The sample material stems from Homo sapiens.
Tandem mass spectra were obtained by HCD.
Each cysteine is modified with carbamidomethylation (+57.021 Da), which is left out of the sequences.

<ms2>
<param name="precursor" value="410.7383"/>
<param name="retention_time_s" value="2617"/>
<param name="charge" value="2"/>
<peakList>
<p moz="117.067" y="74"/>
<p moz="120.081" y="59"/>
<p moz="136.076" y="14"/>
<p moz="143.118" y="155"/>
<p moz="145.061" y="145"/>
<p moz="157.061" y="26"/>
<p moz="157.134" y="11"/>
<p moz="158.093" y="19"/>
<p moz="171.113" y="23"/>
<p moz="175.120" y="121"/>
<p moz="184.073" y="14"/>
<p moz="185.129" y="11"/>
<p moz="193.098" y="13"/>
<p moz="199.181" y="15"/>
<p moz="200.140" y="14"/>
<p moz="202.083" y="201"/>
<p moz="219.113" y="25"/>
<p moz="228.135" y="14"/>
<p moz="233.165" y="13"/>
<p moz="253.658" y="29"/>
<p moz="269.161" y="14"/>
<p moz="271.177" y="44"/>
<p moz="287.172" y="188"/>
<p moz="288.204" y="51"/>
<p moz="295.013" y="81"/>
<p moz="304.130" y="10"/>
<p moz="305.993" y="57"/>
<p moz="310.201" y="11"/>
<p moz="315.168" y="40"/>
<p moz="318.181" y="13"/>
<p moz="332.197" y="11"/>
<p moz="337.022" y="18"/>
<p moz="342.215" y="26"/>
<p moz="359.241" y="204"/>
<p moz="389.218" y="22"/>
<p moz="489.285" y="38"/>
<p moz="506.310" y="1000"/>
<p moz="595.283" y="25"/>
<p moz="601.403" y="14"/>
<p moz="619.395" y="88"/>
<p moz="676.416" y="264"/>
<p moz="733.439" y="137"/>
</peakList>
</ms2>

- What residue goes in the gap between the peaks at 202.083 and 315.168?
  A gap of 113.085 fits leucine or isoleucine (L/I), residue mass 113.084.

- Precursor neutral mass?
  Using (m/z − 1.00728) × 2, the mass is 819.462 Da.

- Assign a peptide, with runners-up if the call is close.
  SGGIFAIR [0.99]

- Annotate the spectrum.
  {"175.12": "y_1", "288.20": "y_2", "359.24": "y_3", "506.31": "y_4", "253.66": "y_4 2+", "619.40": "y_5", "310.20": "y_5 2+", "676.42": "y_6", "733.44": "y_7", "145.06": "b_2", "202.08": "b_3", "315.17": "b_4", "158.09": "y_1-NH3", "271.18": "y_2-NH3", "342.22": "y_3-NH3", "489.29": "y_4-NH3", "184.07": "b_3-H2O", "117.07": "a_2", "287.17": "a_4", "143.12": "int. GI-CO", "157.13": "int. AI-CO", "171.11": "int. GI", "185.13": "int. AI", "219.11": "int. FA", "228.14": "int. GGI", "318.18": "int. GIF", "332.20": "int. IFA", "389.22": "int. GIFA", "120.08": "imm(F)"}